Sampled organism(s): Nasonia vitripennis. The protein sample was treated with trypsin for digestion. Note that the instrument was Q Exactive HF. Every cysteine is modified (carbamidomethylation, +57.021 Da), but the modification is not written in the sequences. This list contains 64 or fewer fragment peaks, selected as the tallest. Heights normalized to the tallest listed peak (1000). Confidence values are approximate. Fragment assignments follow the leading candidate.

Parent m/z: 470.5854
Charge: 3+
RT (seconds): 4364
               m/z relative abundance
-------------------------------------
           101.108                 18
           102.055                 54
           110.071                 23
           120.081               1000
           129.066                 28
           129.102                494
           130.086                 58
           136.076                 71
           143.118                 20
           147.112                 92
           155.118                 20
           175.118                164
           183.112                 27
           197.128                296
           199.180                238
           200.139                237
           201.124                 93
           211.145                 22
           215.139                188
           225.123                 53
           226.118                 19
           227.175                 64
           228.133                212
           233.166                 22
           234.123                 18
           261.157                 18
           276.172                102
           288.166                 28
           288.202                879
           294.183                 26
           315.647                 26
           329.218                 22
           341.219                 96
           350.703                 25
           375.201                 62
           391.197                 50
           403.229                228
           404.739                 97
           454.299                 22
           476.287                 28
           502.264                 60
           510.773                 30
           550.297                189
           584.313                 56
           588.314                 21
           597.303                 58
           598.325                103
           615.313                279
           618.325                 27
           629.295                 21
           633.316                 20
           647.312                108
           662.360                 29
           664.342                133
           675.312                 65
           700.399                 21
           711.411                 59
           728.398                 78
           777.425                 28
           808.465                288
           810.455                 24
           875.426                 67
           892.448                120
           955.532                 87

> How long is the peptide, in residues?
Its length is 11 residues.

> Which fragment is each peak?
y1 at 175.12, y2 at 288.20, y3 at 403.23, y4 at 550.30, y5 at 664.34, y6 at 777.43, y7 at 892.45, y8++ at 510.77, y9++ at 584.31, b5 at 633.32, b10++ at 618.33, y5-NH3 at 647.31, y7-NH3 at 875.43, y8-NH3++ at 502.26, b2-H2O at 225.12, b5-H2O at 615.31, b6-H2O at 728.40, a1 at 102.06, a2 at 215.14, internal IN-CO at 200.14, internal IN at 228.13, internal LF-CO at 233.17, internal LF at 261.16, internal FK at 276.17, internal INF at 375.20, internal FKD at 391.20, immonium K at 101.11, immonium F at 120.08

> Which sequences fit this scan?
ELFKDINFDLR 99%
Probably co-isolated: LLNIFPLSNHLK (3+), giving y1 at 147.11, b2 at 227.18, b3 at 341.22, b4 at 454.30, y6 at 711.41, y7 at 808.47, y8 at 955.53